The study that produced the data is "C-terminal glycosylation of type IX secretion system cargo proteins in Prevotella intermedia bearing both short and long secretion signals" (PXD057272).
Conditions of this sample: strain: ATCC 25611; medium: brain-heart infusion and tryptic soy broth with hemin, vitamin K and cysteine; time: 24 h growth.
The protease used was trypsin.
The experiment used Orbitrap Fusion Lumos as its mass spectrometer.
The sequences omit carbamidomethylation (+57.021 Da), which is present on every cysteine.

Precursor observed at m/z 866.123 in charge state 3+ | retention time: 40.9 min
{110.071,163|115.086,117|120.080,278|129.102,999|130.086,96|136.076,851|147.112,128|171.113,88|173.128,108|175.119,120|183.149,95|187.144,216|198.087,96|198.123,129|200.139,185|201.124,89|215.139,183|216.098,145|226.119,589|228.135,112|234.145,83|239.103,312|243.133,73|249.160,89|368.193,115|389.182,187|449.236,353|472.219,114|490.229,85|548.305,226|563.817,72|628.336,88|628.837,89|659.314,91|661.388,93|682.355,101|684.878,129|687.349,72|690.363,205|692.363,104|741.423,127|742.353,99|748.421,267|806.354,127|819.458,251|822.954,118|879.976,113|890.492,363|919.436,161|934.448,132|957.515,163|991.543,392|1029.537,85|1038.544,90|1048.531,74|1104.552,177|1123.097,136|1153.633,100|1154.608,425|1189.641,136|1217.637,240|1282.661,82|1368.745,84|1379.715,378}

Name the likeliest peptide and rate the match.
1) VAKPGVNSGFM[Oxidation]IPQYTAASIVSQSK, 95%

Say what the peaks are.
imm F 120.080
y1-18 129.102
y1-17 130.086
imm Y 136.076
y1 147.112
b2 171.113
internal-SI-28 173.128
internal-SQ-18 198.087
internal-PQ-28 198.123
internal-AK 200.139
internal-SI 201.124
internal-SQ 216.098
internal-PQ 226.119
y2 234.145
internal-PGVN 368.193
internal-PQY 389.182
y4 449.236
internal-PQYT 490.229
y5 548.305
y6 661.388
y13(2+) 690.363
y7 748.421
y8 819.458
y9 890.492
b10 957.515
y10 991.543
b11 1104.552
b12-64 1153.633
y11 1154.608
a12 1189.641
b12 1217.637
y12 1282.661
y13 1379.715